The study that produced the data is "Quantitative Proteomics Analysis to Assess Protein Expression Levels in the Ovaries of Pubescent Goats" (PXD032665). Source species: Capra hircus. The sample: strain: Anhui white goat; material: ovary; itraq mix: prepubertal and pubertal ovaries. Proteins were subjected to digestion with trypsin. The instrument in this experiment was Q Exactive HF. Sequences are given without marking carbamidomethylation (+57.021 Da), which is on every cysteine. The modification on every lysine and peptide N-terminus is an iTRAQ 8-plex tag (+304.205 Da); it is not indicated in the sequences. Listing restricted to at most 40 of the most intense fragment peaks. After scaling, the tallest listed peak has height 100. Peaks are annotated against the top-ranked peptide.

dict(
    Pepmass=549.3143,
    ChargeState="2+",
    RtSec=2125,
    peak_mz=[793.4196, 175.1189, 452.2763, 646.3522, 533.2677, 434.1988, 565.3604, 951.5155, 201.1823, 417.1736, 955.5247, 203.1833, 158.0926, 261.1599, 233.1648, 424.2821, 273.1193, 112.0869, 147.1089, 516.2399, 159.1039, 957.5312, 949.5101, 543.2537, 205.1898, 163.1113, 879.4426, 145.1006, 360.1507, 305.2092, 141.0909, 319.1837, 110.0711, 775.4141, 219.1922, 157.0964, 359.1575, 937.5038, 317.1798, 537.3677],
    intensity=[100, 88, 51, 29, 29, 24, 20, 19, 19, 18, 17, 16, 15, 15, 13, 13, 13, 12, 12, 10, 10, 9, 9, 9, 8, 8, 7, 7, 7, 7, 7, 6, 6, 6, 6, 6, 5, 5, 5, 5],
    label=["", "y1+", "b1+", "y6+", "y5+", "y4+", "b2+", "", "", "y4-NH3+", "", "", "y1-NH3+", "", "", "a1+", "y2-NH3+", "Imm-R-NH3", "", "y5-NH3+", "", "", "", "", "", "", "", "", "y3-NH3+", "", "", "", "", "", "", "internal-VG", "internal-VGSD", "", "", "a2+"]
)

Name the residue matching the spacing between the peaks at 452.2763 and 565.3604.
Peak-to-peak difference 113.0841; matches leucine or isoleucine (L/I), residue mass 113.0841.

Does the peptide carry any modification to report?
None.

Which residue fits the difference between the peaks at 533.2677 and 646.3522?
The separation is 113.0845, consistent with leucine or isoleucine (L/I) at residue mass 113.0841.

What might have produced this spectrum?
FIVGSDR, 0.98

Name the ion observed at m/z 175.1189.
Peak m/z 175.1189 -> y1+: the last residue (R), charge 1+.

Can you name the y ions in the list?
y1, y4, y5 and y6.